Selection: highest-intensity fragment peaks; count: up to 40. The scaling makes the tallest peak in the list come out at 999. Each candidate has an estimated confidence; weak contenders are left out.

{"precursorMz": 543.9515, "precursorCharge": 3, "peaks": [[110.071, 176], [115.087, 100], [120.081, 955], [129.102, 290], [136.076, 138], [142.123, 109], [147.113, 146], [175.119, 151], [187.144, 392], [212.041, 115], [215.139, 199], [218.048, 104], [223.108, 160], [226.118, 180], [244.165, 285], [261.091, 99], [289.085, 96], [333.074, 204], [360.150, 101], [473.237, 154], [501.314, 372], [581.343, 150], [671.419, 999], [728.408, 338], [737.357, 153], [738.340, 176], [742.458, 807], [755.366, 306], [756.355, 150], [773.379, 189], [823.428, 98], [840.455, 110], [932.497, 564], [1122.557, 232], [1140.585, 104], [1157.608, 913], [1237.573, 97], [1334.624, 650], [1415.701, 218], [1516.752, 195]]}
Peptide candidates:
- ITSGNPQGFFSIHPK (99%)
Mods: none; Elemental formula: C75H112N20O21; Matched intensity: 55%; Bonds covered: 9 of 14; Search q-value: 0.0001; From protein: Protocadherin Fat 1 (FAT1, Q14517); Location: 1178-1192; Stretches of unproven order: S3-N5, P6-Q7, S11-H13
Peak assignments:
mz,ion
110.071,immonium H
120.081,immonium F
129.102,y1-H2O
147.113,y1
187.144,a2
215.139,b2
226.118,int(PQ)
244.165,y2
360.150,int(TSGN)
473.237,b5
581.343,y5
728.408,y6
737.357,b8-H2O
738.340,b8-NH3
755.366,b8
932.497,y8
1140.585,y10-NH3
1157.608,y10
1415.701,y13
1516.752,y14

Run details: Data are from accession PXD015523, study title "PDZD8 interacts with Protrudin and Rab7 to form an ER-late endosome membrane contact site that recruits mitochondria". The sample originates from Homo sapiens. Sample conditions: strain: HCT116; material: cells; treatment: DSP crosslinking; extract: immunoprecipitation, on-bead tryptic digest. Cleaved with trypsin. MS/MS acquired on Q Exactive Plus. Fragments with a clear isotope pattern were recalculated as singly charged ions.